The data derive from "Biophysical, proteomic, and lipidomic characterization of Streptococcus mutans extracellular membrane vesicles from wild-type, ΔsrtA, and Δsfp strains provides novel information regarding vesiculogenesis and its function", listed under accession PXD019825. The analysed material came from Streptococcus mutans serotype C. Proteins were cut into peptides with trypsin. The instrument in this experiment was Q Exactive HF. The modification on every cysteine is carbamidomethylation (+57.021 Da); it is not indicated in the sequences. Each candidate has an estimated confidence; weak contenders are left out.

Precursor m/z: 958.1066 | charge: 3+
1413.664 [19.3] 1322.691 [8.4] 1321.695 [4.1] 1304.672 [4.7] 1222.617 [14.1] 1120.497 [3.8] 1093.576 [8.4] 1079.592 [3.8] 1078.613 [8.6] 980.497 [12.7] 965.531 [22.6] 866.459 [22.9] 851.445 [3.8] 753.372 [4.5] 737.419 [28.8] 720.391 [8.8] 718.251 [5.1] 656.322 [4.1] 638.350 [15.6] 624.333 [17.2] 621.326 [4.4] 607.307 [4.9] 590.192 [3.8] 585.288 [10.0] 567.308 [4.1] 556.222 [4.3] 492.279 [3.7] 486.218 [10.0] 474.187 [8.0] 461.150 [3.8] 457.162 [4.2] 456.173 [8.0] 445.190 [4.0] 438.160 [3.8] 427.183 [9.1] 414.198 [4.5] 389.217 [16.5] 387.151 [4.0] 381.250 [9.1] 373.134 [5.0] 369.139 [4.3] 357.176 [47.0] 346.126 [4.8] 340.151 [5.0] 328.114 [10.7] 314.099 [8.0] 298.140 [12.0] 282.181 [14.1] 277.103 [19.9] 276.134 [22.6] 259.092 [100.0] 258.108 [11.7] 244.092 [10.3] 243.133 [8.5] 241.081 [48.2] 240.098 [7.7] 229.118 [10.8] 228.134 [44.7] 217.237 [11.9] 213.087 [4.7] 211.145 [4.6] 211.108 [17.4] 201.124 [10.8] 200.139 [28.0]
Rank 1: NLEPLAVNEIEVIEDSEEQEDTVEE
Chance of being right: 90%
Alternative assignments: none
PTMs: none
Calculated monoisotopic mass: 2871.3033 Da
Precursor mass error: -1.9 ppm
Intensity explained: 65%
Bonds covered: 11 of 24
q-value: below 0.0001
From protein: DNA-directed RNA polymerase subunit beta' (rpoC, Q8DS47)
Protein's organism: Streptococcus mutans
Measured neutral mass: 2871.298 Da
Annotation: 277.103 is y2 | 228.134 is b2 | 357.176 is b3 | 567.308 is b5 | 638.350 is b6 | 737.419 is b7 | 851.445 is b8 | 980.497 is b9 | 1093.576 is b10 | 1222.617 is b11 | 1321.695 is b12 | 259.092 is y2-H2O | 211.108 is b2-NH3 | 340.151 is b3-NH3 | 621.326 is b6-NH3 | 720.391 is b7-NH3 | 1304.672 is b12-NH3 | 200.139 is a2 | 201.124 is TV internal | 211.145 is PL internal | 229.118 is EV internal | 240.098 is EQ-H2O internal | 243.133 is LE internal | 244.092 is NE internal | 258.108 is EQ internal | 282.181 is PLA internal | 328.114 is SEE-H2O internal | 346.126 is SEE internal | 369.139 is EEQ-H2O internal | 373.134 is QED internal | 381.250 is PLAV internal | 387.151 is EEQ internal | 414.198 is AVNE internal | 445.190 is IEDS internal | 461.150 is EDSE internal | 486.218 is NEIE internal | 624.333 is PLAVNE internal